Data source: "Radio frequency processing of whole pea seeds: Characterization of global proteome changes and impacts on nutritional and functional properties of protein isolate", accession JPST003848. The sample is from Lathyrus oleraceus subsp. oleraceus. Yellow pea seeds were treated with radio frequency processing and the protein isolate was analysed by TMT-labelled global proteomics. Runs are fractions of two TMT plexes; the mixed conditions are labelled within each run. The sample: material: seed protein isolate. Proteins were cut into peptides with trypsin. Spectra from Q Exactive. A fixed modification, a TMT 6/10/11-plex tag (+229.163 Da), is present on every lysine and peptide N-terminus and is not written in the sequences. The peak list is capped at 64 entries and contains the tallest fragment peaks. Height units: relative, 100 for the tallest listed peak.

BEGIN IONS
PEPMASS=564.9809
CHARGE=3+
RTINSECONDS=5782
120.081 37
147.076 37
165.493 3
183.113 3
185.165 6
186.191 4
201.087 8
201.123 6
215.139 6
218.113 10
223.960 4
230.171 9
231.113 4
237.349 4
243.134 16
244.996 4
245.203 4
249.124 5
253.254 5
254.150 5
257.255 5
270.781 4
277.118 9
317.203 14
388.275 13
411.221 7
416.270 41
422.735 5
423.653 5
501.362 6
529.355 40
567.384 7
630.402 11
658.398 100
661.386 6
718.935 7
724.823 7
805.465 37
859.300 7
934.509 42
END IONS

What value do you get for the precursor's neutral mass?
1691.921 Da, obtained as 3 × (m/z − 1.00728).

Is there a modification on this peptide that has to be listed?
No.

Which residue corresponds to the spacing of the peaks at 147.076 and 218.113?
A difference of 71.037 is observed; it matches alanine (A), residue mass 71.037.

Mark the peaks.
147.076 = y1 +Q, 218.113 = y2 +A, 317.203 = b1 +S, 416.270 = b2 +V, 529.355 = b3 +L, 658.398 = b4 +E, 805.465 = b5 +F, 934.509 = b6 +E, 201.087 = y2-NH3, 388.275 = a2, 501.362 = a3, 630.402 = a4, 183.113 = internal-LS-H2O, 201.123 = internal-LS, 215.139 = internal-LE-CO, 243.134 = internal-LE, 249.124 = internal-EF-CO, 277.118 = internal-EF, 120.081 = immonium F, 230.171 = intact tag

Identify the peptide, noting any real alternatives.
#1 SVLEFEIEVLSAQ - 0.99

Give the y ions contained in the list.
y1 and y2.

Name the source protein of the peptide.
peptidylprolyl isomerase (KIW84_015691, A0A9D5BRB5, Pisum sativum), residues 100 to 112.

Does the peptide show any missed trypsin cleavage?
Zero.